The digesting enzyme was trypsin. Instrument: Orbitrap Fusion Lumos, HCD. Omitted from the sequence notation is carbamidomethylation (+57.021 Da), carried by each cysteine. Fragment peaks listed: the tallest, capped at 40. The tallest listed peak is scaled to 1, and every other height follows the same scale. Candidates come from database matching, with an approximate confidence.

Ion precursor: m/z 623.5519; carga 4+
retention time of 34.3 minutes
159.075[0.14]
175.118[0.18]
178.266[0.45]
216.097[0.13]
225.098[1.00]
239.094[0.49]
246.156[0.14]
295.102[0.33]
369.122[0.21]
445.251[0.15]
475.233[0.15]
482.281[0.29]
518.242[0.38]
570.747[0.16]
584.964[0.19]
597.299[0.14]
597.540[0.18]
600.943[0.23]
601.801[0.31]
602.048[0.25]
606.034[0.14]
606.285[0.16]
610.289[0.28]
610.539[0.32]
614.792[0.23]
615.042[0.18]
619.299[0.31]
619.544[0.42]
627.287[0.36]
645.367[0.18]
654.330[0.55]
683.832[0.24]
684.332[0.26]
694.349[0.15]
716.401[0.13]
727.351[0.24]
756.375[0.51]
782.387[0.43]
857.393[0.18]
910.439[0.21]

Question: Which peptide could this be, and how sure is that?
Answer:
#1 SHGELSEERDILSQQQGDHVAR (99%)

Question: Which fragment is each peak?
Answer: {"175.12": "y1", "216.10": "internal-SQ", "225.10": "b2", "246.16": "y2", "482.28": "y4", "570.75": "b10++", "619.30": "parent-NH3++++", "619.54": "parent-NH3++++ iso1", "627.29": "b11++", "654.33": "y6", "683.83": "b12++", "684.33": "b12++ iso1", "694.35": "y18+++", "727.35": "b13++", "756.38": "y20+++", "782.39": "y7", "910.44": "y8"}

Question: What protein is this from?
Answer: Calcium-binding and coiled-coil domain-containing protein 1 (Calcoco1, Q8CGU1), residues 208 to 229.

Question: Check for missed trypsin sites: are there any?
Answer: 1 (after R9).

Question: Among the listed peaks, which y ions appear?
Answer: y1, y2, y4, y6, y7, y8, y18 and y20.

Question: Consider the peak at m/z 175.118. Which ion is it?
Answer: The annotation at m/z 175.118 is y1, which stands for the last residue (R), charge 1+.